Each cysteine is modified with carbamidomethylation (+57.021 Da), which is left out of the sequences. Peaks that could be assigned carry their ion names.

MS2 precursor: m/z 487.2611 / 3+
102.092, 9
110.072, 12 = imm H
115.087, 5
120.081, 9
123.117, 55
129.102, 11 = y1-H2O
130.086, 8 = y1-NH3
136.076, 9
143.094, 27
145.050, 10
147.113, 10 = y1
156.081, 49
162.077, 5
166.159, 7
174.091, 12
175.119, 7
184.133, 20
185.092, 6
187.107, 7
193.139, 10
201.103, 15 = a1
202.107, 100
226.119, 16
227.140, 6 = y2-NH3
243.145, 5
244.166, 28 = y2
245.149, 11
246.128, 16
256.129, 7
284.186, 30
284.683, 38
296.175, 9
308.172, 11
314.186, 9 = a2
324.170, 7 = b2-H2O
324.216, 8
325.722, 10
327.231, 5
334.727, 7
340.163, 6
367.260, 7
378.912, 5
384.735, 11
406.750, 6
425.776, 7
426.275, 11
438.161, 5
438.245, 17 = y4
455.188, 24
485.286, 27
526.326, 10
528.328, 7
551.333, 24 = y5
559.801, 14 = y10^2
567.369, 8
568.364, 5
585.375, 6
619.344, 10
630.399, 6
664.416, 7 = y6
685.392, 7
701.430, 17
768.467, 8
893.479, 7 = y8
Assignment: (ac)-WLPQNDLLGHPK
How sure: 0.65
Competing matches: (ac)-WIPQNDLLGHPK (prob. 0.20)
Mass alone cannot separate the I and L versions.
Measured neutral mass: 1458.761 Da

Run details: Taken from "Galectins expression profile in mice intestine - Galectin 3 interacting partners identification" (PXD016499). Taxonomy: Mus musculus. Experimental condition: strain: C57BL/6; material: jejunum enterocytes. Cleaved with trypsin. Fragmentation type: HCD.